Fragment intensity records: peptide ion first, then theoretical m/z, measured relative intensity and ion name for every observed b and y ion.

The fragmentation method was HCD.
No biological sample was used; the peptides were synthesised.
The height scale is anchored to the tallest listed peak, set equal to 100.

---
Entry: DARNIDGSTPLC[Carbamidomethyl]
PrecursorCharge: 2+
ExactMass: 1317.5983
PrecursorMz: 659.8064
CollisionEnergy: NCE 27
peaks:
  179.048: 78  # y1
  292.133: 9  # y2
  343.172: 2  # b3
  389.185: 100  # y3
  457.215: 3  # b4
  465.717: 1  # b9^2
  490.233: 10  # y4
  514.244: 4  # b10^2
  570.299: 7  # b5
  570.786: 2  # b11^2
  685.326: 17  # b6
  742.348: 5  # b7
  829.380: 12  # b8
  930.428: 89  # b9
  1140.564: 39  # b11

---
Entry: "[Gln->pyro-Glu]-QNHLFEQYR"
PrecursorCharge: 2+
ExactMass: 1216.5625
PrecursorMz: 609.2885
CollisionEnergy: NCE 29
peaks:
  175.119: 13  # y1
  338.182: 10  # y2
  363.141: 100  # b3
  466.241: 21  # y3
  476.225: 47  # b4
  496.751: 29  # y7^2
  553.773: 1  # y8^2
  595.283: 43  # y4
  623.294: 14  # b5
  742.352: 80  # y5
  752.336: 7  # b6
  855.436: 29  # y6
  880.395: 3  # b7
  1043.458: 2  # b8

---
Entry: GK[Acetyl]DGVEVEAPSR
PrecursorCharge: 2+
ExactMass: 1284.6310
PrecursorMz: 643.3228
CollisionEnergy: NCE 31
peaks:
  175.119: 7  # y1
  228.134: 49  # b2
  262.151: 1  # y2
  343.161: 25  # b3
  359.204: 33  # y3
  400.183: 6  # b4
  430.241: 38  # y4
  499.251: 7  # b5
  559.283: 36  # y5
  628.294: 4  # b6
  658.352: 38  # y6
  787.394: 95  # y7
  886.463: 13  # y8
  943.484: 50  # y9
  1058.511: 100  # y10

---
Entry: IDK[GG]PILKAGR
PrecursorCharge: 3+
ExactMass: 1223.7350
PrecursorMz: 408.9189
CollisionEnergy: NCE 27
peaks:
  175.119: 3  # y1
  216.140: 4  # y4^2
  229.118: 9  # b2
  232.140: 4  # y2
  272.682: 3  # y5^2
  303.178: 21  # y3
  329.224: 1  # y6^2
  377.750: 34  # y7^2
  431.272: 24  # y4
  471.256: 5  # b3
  498.819: 69  # y8^2
  544.357: 22  # y5
  556.333: 99  # y9^2
  568.309: 3  # b4
  657.441: 9  # y6
  681.393: 7  # b5
  754.493: 100  # y7
  794.477: 2  # b6